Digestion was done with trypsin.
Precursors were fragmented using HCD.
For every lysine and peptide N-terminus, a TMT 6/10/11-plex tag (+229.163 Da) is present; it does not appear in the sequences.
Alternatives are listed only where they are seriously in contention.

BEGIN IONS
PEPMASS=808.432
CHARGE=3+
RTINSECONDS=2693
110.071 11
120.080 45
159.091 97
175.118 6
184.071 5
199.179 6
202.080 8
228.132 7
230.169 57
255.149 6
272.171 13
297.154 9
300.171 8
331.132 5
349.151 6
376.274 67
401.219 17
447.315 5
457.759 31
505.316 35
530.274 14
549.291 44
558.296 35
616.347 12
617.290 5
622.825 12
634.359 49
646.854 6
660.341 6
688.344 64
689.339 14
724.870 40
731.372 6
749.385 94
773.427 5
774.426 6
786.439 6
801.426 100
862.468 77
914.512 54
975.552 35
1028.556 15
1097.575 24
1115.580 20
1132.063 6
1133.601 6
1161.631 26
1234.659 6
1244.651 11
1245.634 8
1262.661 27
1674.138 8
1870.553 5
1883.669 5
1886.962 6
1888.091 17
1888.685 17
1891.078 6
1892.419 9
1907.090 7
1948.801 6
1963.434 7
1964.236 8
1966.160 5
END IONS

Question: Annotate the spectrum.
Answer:
ion	m/z
y1	376.274
y2	505.316
y3	634.359
y4	749.385
y5	862.468
y6	975.552
y7	1161.631
b3	530.274
b5	688.344
b6	801.426
b7	914.512
b8	1028.556
b9	1115.580
b10	1262.661
y3-H2O	616.347
y4-H2O	731.372
b9-H2O	1097.575
b10-H2O	1244.651
b10-NH3	1245.634
a6	773.427
a10	1234.659
internal NS-H2O	184.071
internal NS	202.080
internal IN	228.132
internal WL	300.171
internal NSF	349.151
immonium F	120.080
immonium W	159.091
whole tag	230.169

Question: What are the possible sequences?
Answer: ANDSALINSFWLLDEEK - 90%

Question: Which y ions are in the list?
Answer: y1, y2, y3, y4, y5, y6 and y7.

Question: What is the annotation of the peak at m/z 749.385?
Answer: At m/z 749.385: y4, corresponding to the last 4 residues (DEEK), charge 1+.

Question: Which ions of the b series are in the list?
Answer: b3, b5, b6, b7, b8, b9 and b10.